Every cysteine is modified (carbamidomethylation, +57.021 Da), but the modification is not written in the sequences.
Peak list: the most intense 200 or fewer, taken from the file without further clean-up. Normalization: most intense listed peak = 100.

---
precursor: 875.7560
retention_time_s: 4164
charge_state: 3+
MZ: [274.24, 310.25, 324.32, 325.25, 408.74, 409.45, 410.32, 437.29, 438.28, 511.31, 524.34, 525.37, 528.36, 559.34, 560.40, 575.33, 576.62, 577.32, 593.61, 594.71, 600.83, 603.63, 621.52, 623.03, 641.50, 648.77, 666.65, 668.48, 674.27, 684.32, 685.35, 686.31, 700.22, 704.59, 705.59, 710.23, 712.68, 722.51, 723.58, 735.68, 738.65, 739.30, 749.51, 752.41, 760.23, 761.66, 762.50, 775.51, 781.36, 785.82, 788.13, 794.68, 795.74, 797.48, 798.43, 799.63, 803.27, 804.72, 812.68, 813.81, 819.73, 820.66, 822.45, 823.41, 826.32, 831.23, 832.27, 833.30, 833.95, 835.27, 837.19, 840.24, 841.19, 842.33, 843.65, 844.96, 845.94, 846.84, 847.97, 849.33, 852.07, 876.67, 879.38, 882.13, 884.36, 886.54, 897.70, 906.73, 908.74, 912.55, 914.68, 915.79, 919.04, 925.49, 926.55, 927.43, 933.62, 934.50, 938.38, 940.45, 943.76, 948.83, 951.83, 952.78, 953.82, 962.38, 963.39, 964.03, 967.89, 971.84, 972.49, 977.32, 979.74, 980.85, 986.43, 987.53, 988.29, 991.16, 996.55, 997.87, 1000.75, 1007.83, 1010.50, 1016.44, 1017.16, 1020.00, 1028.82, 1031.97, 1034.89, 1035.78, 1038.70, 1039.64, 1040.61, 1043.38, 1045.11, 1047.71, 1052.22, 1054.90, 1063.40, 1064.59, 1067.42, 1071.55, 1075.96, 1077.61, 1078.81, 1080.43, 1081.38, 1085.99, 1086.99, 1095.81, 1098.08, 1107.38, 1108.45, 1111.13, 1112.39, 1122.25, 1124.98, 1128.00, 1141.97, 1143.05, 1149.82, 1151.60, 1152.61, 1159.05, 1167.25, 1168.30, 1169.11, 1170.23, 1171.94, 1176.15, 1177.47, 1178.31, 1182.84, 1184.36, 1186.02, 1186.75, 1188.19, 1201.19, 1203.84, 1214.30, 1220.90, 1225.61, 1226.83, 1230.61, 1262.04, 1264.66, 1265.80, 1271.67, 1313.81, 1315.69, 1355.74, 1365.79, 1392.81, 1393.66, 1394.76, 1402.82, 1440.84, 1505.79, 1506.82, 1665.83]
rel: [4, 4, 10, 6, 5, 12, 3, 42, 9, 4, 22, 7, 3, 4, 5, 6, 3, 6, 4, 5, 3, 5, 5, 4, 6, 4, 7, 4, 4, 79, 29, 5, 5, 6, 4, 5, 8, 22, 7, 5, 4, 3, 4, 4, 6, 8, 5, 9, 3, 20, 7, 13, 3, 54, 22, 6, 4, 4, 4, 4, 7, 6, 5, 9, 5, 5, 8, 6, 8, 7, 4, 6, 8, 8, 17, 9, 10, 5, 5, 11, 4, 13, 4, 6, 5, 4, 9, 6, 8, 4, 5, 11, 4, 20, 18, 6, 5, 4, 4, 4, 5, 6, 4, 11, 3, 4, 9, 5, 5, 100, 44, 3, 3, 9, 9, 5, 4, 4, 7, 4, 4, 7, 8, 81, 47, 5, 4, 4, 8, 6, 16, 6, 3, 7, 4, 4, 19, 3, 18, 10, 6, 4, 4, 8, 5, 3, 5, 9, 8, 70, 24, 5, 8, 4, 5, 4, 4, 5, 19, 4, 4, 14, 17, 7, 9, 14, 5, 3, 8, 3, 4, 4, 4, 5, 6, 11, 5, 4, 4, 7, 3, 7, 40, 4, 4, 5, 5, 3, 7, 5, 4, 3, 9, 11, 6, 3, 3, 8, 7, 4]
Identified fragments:
| m/z | ion |
|---|---|
| 274.24 | y2 |
| 437.29 | y3 |
| 524.34 | y4 |
| 684.32 | y5 |
| 797.48 | y6 |
| 925.49 | y7 |
| 1038.70 | y8 |
| 952.78 | y15++ |
| 1151.60 | y19++ |
| 324.32 | b3 |
| 621.52 | b6 |
| 722.51 | b7 |
| 1077.61 | b10 |
| 794.68 | b14++ |
| 971.84 | b17++ |
| 1085.99 | y18-H2O++ or b19-H2O++ |
| 438.28 | y3 M+1 |
| 525.37 | y4 M+1 |
| 685.35 | y5 M+1 |
| 723.58 | b7 M+1 |
| 798.43 | y6 M+1 |
| 1039.64 | y8 M+1 |
| 1078.81 | b10 M+1 |
Candidate: IPLIPSTPEEM[+15.9949]SEM[+15.9949]LQLCSYVR
ID confidence: near certain, 99%
Alternative assignments: -
Modified residues: oxidation on M11 and oxidation on M14
Error: -2.8 ppm
Share of listed intensity explained: 28%
Bonds covered: 11 of 21
Observed mass: 2624.246 Da
Order not fixed by the main ion series: I1-L3, I4-S6, P8-E10, M11-M14, V21-R22

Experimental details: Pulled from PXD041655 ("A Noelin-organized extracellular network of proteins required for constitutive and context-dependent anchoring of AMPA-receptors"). Species listed for the study: Mus musculus and Rattus norvegicus. Sample conditions: method: Orbitrap Elite, nanoLC-MS/MS, CID top-10, positive; genotype: wild type; treatment: affinity purification with anti-GluA1-4 antibody mix. The enzyme used for digestion was trypsin. The fragmentation method was CID. The fragment scans are low resolution (about ±0.5 m/z).